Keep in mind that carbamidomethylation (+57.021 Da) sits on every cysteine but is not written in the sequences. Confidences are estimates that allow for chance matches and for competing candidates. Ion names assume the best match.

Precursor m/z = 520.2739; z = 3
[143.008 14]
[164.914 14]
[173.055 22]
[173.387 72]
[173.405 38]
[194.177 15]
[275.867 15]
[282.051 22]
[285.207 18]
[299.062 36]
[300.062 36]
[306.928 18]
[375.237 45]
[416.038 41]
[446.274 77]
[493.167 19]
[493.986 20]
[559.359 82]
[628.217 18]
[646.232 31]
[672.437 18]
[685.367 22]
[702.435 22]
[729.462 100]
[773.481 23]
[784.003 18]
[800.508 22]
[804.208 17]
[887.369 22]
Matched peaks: 375.24 = y3; 446.27 = y4; 559.36 = y5; 672.44 = y6; 729.46 = y7; 800.51 = y8; 173.06 = b2; 646.23 = b7; 887.37 = b10; 685.37 = y14-17^2+; 628.22 = b7-18
ID: N[Deamidated]GADASEIAGLLALSR
Chance of being right: 95%
Other possibilities: none found
Elemental formula: C65H111N19O25
Calculated mass: 1557.7999 Da
Bond coverage: 8 of 15
Source protein: Alanine racemase N-terminal domain-containing protein (FEAC_15670, A0A0D8FTM9)
Taxon: Ferrimicrobium acidiphilum
Stretches of unproven order: N1-G2, A3-E7, L14-R16

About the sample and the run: Species sampled: Ferrimicrobium acidiphilum DSM 19497. Conditions of this sample: run type: fraction series; strain: DSM 19497; material: cells; fraction: basic reverse phase fraction 10. The peptides come from proteins digested with trypsin. Mass spectrometer Orbitrap Fusion, fragmentation HCD.